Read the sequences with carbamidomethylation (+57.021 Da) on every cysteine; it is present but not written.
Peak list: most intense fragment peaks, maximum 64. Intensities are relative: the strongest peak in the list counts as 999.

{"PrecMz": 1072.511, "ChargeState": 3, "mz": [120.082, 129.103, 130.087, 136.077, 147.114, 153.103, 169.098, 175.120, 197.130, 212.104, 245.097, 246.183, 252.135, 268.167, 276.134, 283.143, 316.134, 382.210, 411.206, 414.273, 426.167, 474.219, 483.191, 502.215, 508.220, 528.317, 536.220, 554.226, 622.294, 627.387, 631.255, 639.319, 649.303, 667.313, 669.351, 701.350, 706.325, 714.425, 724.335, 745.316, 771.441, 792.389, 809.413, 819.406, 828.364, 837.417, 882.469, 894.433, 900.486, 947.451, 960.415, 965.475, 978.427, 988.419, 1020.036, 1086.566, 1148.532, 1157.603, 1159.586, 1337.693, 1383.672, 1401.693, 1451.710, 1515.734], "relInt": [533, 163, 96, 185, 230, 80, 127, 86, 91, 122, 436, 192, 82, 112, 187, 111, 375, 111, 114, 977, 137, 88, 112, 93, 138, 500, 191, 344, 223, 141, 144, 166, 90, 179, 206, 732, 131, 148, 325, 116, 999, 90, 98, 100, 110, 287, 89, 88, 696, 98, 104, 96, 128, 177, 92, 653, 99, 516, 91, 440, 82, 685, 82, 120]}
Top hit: AGFYDIGIGAGLESM[Oxidation]TTNPM[Oxidation]AWEGSVNPAVK
How sure: very strong
Modifications: oxidation on M15 and oxidation on M20 | Explained intensity: 85% | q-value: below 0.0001 | Source protein: 3-ketoacyl-CoA thiolase 2, peroxisomal (PED1, Q56WD9) | Organism: Arabidopsis thaliana | Residues the ladder does not order: A1-F3, Y4-D5, G11-T17, P19-M20, P28-A29
What each peak is:
771.441 → y8
414.273 → y4
701.350 → y13++
900.486 → y9
1401.693 → y13
1086.566 → y10
120.082 → imm(F)
1157.603 → y11
528.317 → y5
1337.693 → y13-CH4SO
245.097 → int. PM[Oxidation]
316.134 → int. WE
554.226 → b5
724.335 → b7
837.417 → b8
147.114 → y1
669.351 → y13-CH4SO++
246.183 → y2
536.220 → b5-H2O
276.134 → b3
136.077 → imm(Y)
667.313 → b6
639.319 → a6
129.103 → y1-H2O
714.425 → y7
631.255 → int. PM[Oxidation]AWE
627.387 → y6
426.167 → int. FYD
706.325 → b7-H2O
169.098 → int. PA
212.104 → int. NP
1515.734 → y14
483.191 → int. GFYD
268.167 → int. PAV
283.143 → int. NPA
382.210 → int. VNPA
819.406 → b8-H2O
965.475 → b10
130.087 → y1-NH3
502.215 → int. PM[Oxidation]AW
649.303 → b6-H2O
882.469 → y9-H2O
894.433 → b9
1383.672 → y13-H2O

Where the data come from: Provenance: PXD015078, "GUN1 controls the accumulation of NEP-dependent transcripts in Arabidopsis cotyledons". The sample was taken from Arabidopsis thaliana. Experimental condition: strain: Col-0; genotype: wild type; material: seedlings (cotyledons); treatment: none (no lincomycin); time: 6 days after sowing; extract: soluble protein fraction. Proteins were cut into peptides with trypsin. MS/MS acquired on Q Exactive.